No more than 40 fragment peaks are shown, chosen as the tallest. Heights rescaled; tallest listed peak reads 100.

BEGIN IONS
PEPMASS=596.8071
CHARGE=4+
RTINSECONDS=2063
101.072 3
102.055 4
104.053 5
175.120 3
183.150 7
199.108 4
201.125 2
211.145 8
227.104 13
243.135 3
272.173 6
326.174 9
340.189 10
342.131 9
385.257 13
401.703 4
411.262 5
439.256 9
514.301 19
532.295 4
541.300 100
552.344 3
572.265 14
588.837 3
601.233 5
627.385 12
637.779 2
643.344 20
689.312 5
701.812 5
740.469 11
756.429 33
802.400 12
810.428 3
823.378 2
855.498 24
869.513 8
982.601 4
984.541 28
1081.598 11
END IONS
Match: SHHNVGGLPEDMQLELIEPLR, probability 99%
Modifications: none
Chemical formula: C103H166N30O33S
Backbone bonds with an ion: 11 of 20
Observed mass: 2383.199 Da
Residues whose order the peaks leave open: S1-G7, P9-D11, P19-L20
Ion assignments: 101.072 [immonium Q], 102.055 [immonium E], 104.053 [immonium M], 175.120 [y1], 340.189 [internal LPE], 342.131 [internal PED], 385.257 [y3], 401.703 [b8^2+], 514.301 [y4], 572.265 [b11^2+], 601.233 [internal PEDMQ], 627.385 [y5], 637.779 [b12^2+], 689.312 [b7], 701.812 [b13^2+], 740.469 [y6], 802.400 [b8], 869.513 [y7], 982.601 [y8]

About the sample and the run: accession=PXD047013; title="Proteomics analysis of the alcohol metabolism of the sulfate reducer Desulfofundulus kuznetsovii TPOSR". The analysed material came from Desulfofundulus sp. TPOSR. Recorded for this sample: strain: TPOSR (DSM 110707); genome: GCF_011393055.1; material: cells; treatment: lactate (20 mM) as electron donor; time: mid-exponential phase. The proteins underwent trypsin digestion. The mass spectrometer used was Orbitrap Exploris 480, with HCD as the fragmentation method.